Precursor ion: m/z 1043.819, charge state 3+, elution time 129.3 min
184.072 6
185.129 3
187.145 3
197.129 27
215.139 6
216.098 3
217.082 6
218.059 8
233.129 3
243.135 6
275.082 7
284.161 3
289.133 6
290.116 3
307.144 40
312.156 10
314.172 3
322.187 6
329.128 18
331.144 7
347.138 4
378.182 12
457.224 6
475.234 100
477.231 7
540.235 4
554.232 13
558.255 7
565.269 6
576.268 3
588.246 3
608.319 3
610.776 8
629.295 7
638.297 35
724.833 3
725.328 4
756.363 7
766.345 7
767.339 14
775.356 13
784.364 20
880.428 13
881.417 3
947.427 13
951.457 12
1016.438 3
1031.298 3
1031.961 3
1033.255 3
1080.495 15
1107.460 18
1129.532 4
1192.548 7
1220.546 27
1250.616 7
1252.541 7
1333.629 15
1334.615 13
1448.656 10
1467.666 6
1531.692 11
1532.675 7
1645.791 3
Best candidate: [+26.0157]-VAYDTAHYC[+57.0215]LLDTLGC[+57.0215]GLEALEYPAC[+57.0215]K [highly likely, 85%]
Calculated mass: 3128.4293 Da; Share of listed intensity explained: 82%
Annotation:
int AL 185.129
int TL-CO 187.145
b2 197.129
int TL 215.139
int DT 217.082
int GC[+57.0215] 218.059
int LE 243.135
int GC[+57.0215]G 275.082
y2-H2O 289.133
y2-NH3 290.116
y2 307.144
int LEA 314.172
int PAC[+57.0215] 329.128
int LGC[+57.0215] 331.144
y3 378.182
y4-H2O 457.224
y4 475.234
b9(2+) 554.232
b5-H2O 558.255
b5 576.268
b10(2+) 610.776
b6-H2O 629.295
y5 638.297
b12(2+) 724.833
y13-H2O(2+) 725.328
y6 767.339
b13(2+) 775.356
b7 784.364
y7 880.428
b8 947.427
y8 951.457
y9 1080.495
b9 1107.460
a10 1192.548
b10 1220.546
y11 1250.616
b11 1333.629
b12 1448.656
y13 1467.666
b13-H2O 1531.692

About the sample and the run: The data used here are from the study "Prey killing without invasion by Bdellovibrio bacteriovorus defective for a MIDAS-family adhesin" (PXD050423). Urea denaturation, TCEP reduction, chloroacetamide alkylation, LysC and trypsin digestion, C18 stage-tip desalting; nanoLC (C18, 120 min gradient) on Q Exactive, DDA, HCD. The sample: organism: Escherichia coli prey with Bdellovibrio bacteriovorus predator; strain: B. bacteriovorus HD100 Δbd0875 on E. coli S17-1; material: empty bdelloplasts enriched by Percoll gradient; genotype: predator deletion of bd0875 (MIDAS adhesin). Protein cleavage by trypsin. Run on Q Exactive, fragmented with HCD.